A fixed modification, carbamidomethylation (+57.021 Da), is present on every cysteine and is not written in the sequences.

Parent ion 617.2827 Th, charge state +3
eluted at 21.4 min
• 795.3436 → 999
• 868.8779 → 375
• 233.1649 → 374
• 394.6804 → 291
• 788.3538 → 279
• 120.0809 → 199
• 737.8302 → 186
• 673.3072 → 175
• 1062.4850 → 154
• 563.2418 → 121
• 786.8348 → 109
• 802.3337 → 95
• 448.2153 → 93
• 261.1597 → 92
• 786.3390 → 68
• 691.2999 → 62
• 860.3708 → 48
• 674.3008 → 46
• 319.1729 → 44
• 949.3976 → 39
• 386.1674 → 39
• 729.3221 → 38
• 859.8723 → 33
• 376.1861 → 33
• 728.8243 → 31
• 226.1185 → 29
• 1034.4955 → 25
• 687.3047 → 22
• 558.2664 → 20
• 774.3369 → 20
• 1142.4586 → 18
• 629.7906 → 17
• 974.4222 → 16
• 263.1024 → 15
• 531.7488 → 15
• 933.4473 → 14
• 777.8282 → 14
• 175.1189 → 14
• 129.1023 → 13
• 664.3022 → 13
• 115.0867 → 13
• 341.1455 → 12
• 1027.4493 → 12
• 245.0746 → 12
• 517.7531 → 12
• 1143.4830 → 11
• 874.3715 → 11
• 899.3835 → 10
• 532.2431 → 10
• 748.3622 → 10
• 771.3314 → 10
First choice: LFDESRQGEPQDESGR
Confidence in the match: 99%
Modifications: none | Explained intensity: 92% | Precursor neutral mass: 1848.826 Da | Residues the ladder does not order: S14-G15
Ion assignments:
m/z 175.12: y1
m/z 319.17: y3
m/z 448.22: y4
m/z 563.24: y5
m/z 691.30: y6
m/z 788.35: y7
m/z 394.68: y7 2+
m/z 974.42: y9
m/z 629.79: y11 2+
m/z 673.31: y12 2+
m/z 737.83: y13 2+
m/z 795.34: y14 2+
m/z 868.88: y15 2+
m/z 261.16: b2
m/z 376.19: b3
m/z 748.36: b6
m/z 933.45: b8
m/z 1062.49: b9
m/z 531.75: b9 2+
m/z 771.33: y7-NH3
m/z 386.17: y7-NH3 2+
m/z 899.38: y8-H2O
m/z 664.30: y12-H2O 2+
m/z 728.82: y13-H2O 2+
m/z 729.32: y13-NH3 2+
m/z 786.34: y14-H2O 2+
m/z 786.83: y14-NH3 2+
m/z 859.87: y15-H2O 2+
m/z 860.37: y15-NH3 2+
m/z 233.16: a2
m/z 1034.50: a9
m/z 226.12: PQ internal
m/z 245.07: DE internal
m/z 263.10: FD internal
m/z 341.15: PQD internal
m/z 120.08: Imm-F

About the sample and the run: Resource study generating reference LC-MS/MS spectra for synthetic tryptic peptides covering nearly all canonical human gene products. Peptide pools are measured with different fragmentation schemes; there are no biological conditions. Ion dissociation was performed by HCD. The peptides are synthetic standards.